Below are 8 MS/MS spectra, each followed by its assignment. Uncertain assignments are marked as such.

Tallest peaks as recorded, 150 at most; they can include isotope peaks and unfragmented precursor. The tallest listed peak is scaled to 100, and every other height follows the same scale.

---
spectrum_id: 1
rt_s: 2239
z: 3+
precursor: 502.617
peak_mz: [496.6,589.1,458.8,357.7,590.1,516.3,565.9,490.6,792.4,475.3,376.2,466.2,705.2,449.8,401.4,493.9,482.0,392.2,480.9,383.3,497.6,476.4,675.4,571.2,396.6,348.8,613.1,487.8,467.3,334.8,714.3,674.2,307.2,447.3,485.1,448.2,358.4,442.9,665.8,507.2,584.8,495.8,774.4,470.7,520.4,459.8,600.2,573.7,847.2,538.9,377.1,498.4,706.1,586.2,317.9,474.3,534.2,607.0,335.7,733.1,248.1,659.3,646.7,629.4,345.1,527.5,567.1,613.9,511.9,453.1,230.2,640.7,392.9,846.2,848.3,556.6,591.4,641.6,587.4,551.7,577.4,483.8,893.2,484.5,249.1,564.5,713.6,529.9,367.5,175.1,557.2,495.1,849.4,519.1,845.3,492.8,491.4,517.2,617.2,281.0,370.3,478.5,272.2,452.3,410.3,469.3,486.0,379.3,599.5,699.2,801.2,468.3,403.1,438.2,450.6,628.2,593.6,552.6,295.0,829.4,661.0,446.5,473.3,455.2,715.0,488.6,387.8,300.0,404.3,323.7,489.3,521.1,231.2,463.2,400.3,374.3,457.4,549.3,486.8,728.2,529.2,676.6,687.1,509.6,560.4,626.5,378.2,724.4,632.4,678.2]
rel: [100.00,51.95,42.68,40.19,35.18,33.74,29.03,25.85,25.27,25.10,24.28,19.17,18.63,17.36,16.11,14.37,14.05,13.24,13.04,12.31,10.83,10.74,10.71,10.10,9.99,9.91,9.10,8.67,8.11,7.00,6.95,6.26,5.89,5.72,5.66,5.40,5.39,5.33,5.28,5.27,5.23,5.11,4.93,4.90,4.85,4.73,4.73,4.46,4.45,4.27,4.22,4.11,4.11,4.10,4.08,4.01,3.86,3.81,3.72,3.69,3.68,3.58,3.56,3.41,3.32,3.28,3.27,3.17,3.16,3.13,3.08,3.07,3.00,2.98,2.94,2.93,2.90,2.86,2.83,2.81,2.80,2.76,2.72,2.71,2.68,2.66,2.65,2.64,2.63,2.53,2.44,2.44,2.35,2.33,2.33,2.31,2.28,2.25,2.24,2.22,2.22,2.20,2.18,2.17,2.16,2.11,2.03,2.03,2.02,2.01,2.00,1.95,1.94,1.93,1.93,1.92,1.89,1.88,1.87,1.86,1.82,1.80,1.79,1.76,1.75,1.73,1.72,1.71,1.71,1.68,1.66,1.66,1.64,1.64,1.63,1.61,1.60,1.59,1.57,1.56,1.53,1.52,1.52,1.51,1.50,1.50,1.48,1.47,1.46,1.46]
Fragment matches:
- b4-H2O^2+, 348.8
- b4^2+, 357.7
- y1, 376.2
- y1 M+1, 377.1
- b5-H2O^2+, 392.2
- y5^2+, 396.6
- b5^2+, 401.4
- b6-H2O^2+, 449.8
- b6^2+, 458.8
- b2, 466.2
- b2 M+1, 467.3
- y2, 475.3
- y2 M+1, 476.4
- parent-H2O^3+, 496.6
- b7^2+, 516.3
- b8^2+, 565.9
- y8^2+, 589.1
- b4, 714.3
- y5, 792.4
Best hit: [TMT6plex]-VHFTSN[Deamidated]DVK[TMT6plex], probability 0.99
PTMs: a TMT 6/10/11-plex tag on the N-terminus, deamidation on N6 and a TMT 6/10/11-plex tag on K9
Protein match: Coxsackievirus and adenovirus receptor homolog (Cxadr, P97792)
Location: 91-99
Residues the ladder does not order: F3-T4

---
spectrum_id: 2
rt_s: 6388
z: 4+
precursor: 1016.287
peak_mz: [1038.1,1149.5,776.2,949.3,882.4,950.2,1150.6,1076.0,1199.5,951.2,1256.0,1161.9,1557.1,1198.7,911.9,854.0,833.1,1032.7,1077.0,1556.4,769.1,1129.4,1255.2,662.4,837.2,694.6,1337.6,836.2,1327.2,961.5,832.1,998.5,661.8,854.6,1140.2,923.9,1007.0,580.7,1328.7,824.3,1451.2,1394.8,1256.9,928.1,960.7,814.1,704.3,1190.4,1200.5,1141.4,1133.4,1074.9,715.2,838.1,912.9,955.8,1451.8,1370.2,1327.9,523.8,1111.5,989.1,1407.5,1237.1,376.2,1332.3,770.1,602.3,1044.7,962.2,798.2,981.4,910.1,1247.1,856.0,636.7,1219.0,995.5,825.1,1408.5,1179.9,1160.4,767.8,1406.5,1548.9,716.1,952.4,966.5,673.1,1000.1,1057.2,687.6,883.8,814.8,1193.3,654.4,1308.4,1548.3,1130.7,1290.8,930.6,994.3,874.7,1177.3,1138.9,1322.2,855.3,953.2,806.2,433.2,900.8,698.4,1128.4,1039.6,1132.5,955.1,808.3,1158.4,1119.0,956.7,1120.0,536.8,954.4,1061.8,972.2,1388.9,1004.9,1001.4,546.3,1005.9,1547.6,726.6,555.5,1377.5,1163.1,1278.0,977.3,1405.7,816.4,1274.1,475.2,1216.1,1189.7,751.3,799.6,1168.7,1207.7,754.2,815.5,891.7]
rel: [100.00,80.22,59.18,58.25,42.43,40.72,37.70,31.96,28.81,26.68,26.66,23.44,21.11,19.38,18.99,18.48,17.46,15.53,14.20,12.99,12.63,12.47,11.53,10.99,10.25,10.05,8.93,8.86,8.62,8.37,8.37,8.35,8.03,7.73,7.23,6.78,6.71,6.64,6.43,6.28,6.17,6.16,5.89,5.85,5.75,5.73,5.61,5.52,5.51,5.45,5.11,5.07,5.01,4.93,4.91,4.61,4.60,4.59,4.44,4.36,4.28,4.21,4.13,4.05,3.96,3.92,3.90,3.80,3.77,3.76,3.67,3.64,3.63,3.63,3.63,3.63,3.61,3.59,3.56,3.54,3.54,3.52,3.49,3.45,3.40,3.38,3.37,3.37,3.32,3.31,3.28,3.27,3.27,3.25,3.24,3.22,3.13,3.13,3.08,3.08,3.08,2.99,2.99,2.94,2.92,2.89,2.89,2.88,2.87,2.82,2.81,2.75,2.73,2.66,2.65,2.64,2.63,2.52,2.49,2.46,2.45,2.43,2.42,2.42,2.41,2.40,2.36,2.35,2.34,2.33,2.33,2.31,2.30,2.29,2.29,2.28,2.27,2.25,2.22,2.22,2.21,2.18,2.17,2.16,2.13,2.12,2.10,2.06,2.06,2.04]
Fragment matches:
- y1, 376.2
- b4, 602.3
- y10^2+, 769.1
- b13^2+, 833.1
- y19^3+, 837.2
- y12^2+, 854.0
- b14^2+, 882.4
- y13^2+, 911.9
- b7, 949.3
- b7 M+1, 950.2
- y24^3+, 1038.1
- y16^2+ or y25^3+, 1076.0
- y17^2+, 1149.5
- y18^2+, 1198.7
- y19^2+, 1255.2
- b11, 1388.9
- y24^2+, 1556.4
Best hit: [TMT6plex]-IATSAYIPLN[Deamidated]NYLVFNDVDGLYTYTFEAERK[TMT6plex] as its M+2 isotope, probability 0.35; [TMT6plex]-IATSAYIPLNN[Deamidated]YLVFNDVDGLYTYTFEAERK[TMT6plex] as its M+2 isotope, probability 0.20; [TMT6plex]-IATSAYIPLNNYLVFNDVDGLYTYTFEAERK[TMT6plex] as its M+3 isotope, probability 0.20; [TMT6plex]-IATSAYIPLNNYLVFN[Deamidated]DVDGLYTYTFEAERK[TMT6plex] as its M+2 isotope, probability 0.10
Protein match: NEDD8-activating enzyme E1 catalytic subunit (Uba3, Q8C878)
Location: 331-361

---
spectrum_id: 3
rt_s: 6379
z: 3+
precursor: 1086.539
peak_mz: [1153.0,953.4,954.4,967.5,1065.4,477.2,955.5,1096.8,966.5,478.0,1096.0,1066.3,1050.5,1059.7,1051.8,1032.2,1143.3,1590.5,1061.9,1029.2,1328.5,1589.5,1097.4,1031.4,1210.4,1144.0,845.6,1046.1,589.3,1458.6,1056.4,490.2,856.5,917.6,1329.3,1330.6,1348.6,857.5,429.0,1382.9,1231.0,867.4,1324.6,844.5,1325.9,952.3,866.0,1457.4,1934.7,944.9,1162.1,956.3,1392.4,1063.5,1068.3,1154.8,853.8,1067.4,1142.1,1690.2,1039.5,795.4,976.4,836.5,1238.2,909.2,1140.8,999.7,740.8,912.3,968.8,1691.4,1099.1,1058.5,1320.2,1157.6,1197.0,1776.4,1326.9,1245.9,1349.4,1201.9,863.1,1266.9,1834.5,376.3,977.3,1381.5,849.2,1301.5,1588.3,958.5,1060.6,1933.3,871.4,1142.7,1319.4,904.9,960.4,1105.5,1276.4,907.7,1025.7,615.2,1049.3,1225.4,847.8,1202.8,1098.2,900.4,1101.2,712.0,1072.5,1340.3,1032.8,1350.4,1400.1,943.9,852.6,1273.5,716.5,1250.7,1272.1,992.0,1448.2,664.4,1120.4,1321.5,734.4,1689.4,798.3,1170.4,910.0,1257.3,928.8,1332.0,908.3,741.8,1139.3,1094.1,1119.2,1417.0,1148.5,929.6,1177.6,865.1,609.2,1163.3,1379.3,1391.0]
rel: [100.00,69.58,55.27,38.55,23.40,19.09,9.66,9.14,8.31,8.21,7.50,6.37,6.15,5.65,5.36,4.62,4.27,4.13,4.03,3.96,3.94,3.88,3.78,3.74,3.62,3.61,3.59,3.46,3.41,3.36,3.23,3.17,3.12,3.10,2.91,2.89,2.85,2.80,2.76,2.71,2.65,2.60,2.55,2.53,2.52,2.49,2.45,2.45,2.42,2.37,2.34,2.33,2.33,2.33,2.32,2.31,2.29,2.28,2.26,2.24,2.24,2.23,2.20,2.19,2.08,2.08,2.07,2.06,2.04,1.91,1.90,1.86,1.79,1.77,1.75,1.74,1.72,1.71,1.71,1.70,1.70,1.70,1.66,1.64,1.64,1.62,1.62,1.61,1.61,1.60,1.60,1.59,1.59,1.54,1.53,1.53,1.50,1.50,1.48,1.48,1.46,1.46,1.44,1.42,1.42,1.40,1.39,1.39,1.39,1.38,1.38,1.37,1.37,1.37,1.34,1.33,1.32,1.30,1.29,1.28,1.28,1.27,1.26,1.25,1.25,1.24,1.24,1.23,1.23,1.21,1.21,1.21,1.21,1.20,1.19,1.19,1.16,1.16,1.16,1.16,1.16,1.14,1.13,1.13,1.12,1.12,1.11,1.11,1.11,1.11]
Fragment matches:
- y7^2+, 477.2
- y2, 490.2
- y3, 589.3
- y12^2+, 740.8
- y6, 856.5
- b5, 866.0
- y7, 953.4
- b14^2+, 966.5
- b6, 1029.2
- b15^2+, 1031.4
- b16^2+, 1096.0
- b17-H2O^2+, 1143.3
- y10, 1324.6
- b8, 1328.5
- b8 M+1, 1329.3
- b9, 1457.4
Best hit: [TMT6plex]-EC[Carbamidomethyl]MDTYLWEMTSGVEEIPPGIVNK[TMT6plex] as its M+1 isotope, probability 0.99
PTMs: a TMT 6/10/11-plex tag on the N-terminus, carbamidomethylation on C2 and a TMT 6/10/11-plex tag on K24
Protein match: Triple functional domain protein (Trio, Q0KL02)
Location: 1313-1336
Residues the ladder does not order: E1-T5, L7-W8, M10-S12, G13-V14, P19-I21, N23-K24

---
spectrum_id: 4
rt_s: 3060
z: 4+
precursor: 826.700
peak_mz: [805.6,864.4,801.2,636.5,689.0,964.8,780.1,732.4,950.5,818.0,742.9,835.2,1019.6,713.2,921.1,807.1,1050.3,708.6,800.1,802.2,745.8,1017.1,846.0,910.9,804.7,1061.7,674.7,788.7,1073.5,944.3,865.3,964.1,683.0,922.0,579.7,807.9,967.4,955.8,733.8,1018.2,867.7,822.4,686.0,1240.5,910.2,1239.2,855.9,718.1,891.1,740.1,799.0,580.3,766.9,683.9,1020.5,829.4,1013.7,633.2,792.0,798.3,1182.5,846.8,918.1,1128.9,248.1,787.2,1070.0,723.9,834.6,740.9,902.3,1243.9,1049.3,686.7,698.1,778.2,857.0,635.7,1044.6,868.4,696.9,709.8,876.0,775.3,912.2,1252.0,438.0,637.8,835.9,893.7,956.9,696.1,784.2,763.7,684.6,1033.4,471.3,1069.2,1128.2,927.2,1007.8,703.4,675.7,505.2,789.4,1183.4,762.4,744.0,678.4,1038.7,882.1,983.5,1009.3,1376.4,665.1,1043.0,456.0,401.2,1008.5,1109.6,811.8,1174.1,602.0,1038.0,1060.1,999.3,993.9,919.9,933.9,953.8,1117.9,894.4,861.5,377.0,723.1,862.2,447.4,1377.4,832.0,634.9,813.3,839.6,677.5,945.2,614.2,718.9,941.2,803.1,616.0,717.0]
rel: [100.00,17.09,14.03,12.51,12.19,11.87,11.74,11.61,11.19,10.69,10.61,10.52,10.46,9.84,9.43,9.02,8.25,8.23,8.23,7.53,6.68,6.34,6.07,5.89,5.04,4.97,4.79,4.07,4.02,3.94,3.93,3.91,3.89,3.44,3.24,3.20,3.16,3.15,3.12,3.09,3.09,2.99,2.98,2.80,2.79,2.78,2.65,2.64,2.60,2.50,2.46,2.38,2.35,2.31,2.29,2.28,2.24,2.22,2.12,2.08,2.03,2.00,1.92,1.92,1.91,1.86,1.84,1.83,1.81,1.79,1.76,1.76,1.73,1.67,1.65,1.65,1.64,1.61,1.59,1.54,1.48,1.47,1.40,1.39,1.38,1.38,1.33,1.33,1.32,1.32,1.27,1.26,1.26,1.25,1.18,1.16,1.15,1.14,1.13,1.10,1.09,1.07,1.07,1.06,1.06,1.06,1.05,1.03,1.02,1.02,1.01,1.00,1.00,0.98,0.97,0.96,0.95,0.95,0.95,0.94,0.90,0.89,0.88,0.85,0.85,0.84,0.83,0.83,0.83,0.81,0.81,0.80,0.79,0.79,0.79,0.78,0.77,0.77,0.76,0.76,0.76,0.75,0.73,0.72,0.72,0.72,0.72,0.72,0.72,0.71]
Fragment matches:
- y3, 633.2
- y7^2+, 636.5
- y8^2+, 686.0
- b11^2+, 689.0
- b12^2+, 732.4
- y9^2+, 742.9
- b13-H2O^2+, 780.1
- y5, 801.2
- y5 M+1, 802.2
- y18^3+, 818.0
- parent-H2O^4+, 822.4
- b19^3+ or b6-H2O, 835.2
- b14^2+, 846.0
- y11^2+, 864.4
- y12^2+, 921.1
- y13^2+, 964.8
- b16^2+, 967.4
- b17^2+, 1017.1
- y15^2+, 1061.7
- b18^2+, 1073.5
Best hit: [TMT6plex]-Q[Ammonia-loss]QSEPASELGHSLNENVLK[TMT6plex]PAQEK[TMT6plex], probability 0.35; [TMT6plex]-QQ[Ammonia-loss]SEPASELGHSLNENVLK[TMT6plex]PAQEK[TMT6plex], probability 0.30

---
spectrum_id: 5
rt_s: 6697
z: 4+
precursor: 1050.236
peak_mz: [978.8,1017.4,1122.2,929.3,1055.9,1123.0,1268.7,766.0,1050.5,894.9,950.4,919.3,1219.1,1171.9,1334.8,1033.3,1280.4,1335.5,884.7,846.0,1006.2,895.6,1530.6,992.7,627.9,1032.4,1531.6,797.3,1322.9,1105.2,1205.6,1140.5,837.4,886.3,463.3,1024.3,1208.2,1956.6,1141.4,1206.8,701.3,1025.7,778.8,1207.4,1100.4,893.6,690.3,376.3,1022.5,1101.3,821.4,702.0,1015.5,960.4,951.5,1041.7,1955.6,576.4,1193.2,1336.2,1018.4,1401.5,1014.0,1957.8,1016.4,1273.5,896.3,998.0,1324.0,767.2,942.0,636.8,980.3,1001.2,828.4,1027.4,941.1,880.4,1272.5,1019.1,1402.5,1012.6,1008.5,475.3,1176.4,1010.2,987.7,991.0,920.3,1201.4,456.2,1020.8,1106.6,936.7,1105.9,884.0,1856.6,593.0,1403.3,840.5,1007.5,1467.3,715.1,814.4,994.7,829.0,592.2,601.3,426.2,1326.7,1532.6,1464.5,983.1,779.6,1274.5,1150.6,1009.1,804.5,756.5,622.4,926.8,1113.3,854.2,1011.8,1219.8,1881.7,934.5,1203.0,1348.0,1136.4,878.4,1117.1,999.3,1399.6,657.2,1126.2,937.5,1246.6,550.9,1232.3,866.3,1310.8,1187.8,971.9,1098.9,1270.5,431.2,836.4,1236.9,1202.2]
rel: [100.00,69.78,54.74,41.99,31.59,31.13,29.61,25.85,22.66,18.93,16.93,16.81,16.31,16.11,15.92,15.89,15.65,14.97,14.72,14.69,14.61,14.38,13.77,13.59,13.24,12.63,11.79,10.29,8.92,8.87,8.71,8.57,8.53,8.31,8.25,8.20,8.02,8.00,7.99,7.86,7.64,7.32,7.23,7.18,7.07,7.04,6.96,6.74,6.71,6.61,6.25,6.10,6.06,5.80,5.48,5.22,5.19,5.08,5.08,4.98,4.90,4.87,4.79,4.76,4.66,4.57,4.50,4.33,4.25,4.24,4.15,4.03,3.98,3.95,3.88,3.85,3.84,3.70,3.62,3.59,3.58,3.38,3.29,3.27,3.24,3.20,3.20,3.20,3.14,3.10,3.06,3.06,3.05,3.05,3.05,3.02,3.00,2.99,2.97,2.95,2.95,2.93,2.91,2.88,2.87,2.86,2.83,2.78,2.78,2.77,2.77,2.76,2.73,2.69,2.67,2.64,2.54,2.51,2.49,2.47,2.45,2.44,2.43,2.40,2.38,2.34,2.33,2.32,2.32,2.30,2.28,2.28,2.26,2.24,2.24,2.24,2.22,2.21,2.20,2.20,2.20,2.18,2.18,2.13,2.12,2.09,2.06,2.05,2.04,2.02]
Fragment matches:
- y5, 622.4
- b12^2+, 766.0
- y16^2+, 894.9
- y8-NH3, 919.3
- y8-NH3 M+1, 920.3
- b16^2+, 929.3
- b17^2+, 978.8
- y9-H2O, 1033.3
- y20^2+, 1122.2
- b20-H2O^2+ or b20-NH3^2+, 1140.5
- y21^2+, 1171.9
- b21^2+, 1205.6
- b10, 1272.5
- y25^2+, 1334.8
- y12-NH3, 1335.5
- b12, 1530.6
- b12 M+1, 1531.6
Best hit: [TMT6plex]-LGIDEDEVTAEEPSAAVPDEIPPLEGDEDASRMEEVD, probability 0.90
PTMs: a TMT 6/10/11-plex tag on the N-terminus
Protein match: Heat shock protein HSP 90-beta (Hsp90ab1, P11499)
Location: 688-724
Specificity: one end was not made by the enzyme
Residues the ladder does not order: L1-A10, P13-A16, P18-I21, P22-R32, M33-D37

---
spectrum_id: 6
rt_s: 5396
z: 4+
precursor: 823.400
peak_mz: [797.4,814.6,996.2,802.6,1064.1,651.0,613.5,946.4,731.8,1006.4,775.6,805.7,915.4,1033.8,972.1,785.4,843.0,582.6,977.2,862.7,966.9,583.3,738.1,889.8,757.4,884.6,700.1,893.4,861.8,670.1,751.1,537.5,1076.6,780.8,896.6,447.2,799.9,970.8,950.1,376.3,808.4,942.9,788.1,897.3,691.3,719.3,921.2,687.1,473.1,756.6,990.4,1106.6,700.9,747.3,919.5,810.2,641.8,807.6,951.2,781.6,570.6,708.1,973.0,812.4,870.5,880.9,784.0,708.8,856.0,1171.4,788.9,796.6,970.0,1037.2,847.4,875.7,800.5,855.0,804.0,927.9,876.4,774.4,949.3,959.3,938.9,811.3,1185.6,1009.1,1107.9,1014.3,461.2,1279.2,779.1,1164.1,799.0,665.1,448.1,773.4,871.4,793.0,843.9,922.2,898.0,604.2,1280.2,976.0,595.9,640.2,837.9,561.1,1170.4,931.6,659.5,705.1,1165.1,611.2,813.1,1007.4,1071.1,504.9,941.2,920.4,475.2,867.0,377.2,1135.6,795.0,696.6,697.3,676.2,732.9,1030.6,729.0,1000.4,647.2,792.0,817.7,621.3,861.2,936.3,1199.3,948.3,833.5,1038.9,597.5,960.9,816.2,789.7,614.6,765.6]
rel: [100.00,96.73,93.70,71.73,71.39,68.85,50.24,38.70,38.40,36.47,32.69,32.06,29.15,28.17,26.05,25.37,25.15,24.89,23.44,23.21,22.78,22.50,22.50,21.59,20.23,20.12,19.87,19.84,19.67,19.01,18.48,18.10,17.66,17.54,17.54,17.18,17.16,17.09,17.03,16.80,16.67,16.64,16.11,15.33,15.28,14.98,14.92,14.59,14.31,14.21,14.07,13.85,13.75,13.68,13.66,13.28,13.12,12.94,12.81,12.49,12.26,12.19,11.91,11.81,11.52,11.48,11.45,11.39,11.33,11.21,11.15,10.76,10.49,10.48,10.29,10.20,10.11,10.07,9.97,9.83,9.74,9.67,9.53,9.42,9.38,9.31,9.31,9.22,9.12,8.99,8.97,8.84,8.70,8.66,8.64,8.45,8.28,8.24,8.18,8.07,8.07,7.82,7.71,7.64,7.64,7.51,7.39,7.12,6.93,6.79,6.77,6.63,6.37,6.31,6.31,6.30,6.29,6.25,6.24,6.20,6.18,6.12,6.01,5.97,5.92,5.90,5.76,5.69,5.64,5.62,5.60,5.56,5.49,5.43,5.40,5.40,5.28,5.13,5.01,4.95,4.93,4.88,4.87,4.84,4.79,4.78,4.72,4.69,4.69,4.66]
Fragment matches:
- y4, 621.3
- b9^2+, 651.0
- y13^2+, 804.0
- b13^2+, 843.0
- b14^2+, 893.4
- y16^2+, 946.4
- b15^2+, 950.1
- y17^2+, 996.2
- b16^2+, 1006.4
- b17^2+, 1064.1
- b20^2+, 1185.6
Best hit: [TMT6plex]-DRFTAESYTVLGDTLIDGGEHYW[Dioxidation]EVR, probability 0.80

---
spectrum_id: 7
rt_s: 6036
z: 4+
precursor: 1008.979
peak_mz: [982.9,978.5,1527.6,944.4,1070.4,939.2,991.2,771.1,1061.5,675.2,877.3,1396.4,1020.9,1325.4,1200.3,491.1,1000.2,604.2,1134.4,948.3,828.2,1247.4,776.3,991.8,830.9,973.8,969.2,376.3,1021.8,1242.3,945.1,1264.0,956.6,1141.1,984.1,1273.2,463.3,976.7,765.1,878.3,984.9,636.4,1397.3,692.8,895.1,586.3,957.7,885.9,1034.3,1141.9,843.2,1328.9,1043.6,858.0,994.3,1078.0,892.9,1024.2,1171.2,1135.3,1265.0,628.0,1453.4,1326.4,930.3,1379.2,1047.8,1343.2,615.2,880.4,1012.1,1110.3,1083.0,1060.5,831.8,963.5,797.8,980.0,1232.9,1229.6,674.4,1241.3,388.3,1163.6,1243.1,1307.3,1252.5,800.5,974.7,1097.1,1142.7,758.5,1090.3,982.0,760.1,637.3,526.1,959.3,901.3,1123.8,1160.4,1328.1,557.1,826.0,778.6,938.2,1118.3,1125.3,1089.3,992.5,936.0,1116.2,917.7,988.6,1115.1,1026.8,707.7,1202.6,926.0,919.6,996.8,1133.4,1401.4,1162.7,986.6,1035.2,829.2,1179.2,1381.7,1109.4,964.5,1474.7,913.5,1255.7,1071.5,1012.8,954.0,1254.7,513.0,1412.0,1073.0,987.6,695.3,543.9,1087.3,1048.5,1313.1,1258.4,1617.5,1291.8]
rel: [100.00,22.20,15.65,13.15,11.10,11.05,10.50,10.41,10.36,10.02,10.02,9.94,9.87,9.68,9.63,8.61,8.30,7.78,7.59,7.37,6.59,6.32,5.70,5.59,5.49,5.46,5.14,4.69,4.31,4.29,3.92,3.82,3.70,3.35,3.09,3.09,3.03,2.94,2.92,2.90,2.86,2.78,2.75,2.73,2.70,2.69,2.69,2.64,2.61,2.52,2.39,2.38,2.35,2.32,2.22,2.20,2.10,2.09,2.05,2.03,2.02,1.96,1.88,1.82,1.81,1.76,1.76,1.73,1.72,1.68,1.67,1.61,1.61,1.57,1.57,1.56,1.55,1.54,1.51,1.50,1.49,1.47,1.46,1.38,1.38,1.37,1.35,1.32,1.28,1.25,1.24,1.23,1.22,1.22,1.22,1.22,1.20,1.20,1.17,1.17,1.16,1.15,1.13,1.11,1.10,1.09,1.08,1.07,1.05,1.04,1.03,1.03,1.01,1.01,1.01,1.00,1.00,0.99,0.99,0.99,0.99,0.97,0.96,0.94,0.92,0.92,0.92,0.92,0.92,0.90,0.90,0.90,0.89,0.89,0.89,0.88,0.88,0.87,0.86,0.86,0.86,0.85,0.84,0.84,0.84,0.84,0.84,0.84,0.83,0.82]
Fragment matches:
- b15^2+, 944.4
Best hit: [TMT6plex]-GTPPDMPVFTEQMQVQEEQIDSVM[Carbamidomethyl]DWLTNQPR, probability 0.30

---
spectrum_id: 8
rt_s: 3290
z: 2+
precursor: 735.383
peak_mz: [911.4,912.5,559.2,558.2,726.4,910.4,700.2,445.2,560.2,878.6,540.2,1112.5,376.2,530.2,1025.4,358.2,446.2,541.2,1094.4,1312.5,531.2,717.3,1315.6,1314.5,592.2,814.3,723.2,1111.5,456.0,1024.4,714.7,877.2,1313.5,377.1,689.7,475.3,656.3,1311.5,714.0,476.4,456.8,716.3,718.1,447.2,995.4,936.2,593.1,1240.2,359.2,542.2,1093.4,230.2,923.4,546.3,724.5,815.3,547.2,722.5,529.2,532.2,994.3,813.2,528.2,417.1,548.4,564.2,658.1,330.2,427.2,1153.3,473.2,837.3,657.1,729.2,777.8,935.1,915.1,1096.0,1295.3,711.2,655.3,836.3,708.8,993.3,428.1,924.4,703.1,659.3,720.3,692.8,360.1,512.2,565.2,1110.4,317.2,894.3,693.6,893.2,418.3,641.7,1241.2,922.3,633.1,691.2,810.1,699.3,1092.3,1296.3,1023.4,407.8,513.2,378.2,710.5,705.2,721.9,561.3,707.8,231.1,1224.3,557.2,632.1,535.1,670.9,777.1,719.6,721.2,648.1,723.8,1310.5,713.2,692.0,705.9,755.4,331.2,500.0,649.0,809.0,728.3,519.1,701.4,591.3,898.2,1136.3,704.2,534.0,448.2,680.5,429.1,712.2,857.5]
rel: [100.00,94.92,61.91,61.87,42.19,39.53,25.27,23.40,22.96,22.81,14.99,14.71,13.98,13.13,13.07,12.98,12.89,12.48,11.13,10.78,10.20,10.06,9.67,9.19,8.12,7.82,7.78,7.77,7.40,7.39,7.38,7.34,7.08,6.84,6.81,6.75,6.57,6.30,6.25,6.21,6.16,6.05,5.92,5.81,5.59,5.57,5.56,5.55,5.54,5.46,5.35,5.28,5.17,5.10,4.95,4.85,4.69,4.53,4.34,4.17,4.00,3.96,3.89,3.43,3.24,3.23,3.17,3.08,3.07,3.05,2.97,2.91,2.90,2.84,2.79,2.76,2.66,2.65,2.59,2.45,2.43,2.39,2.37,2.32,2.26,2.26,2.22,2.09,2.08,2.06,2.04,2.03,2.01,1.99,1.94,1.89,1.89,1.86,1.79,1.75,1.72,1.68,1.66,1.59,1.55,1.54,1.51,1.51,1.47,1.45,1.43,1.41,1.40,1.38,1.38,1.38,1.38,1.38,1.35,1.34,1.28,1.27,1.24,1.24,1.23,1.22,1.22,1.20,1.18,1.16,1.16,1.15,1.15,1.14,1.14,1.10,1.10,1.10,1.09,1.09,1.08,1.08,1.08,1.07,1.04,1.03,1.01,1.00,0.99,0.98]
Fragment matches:
- b2-H2O, 427.2
- b2, 445.2
- b3, 592.2
- b5, 836.3
- y8, 1024.4
Best hit: [TMT6plex]-SQFPFVC[Carbamidomethyl]QAR as its M+1 isotope, probability 0.45

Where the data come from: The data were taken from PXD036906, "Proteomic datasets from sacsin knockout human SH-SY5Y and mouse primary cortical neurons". Taxon: Mus musculus. Proteolysis was carried out with trypsin. The fragmentation method was CID. Expect fragment mass errors of up to 0.5 m/z.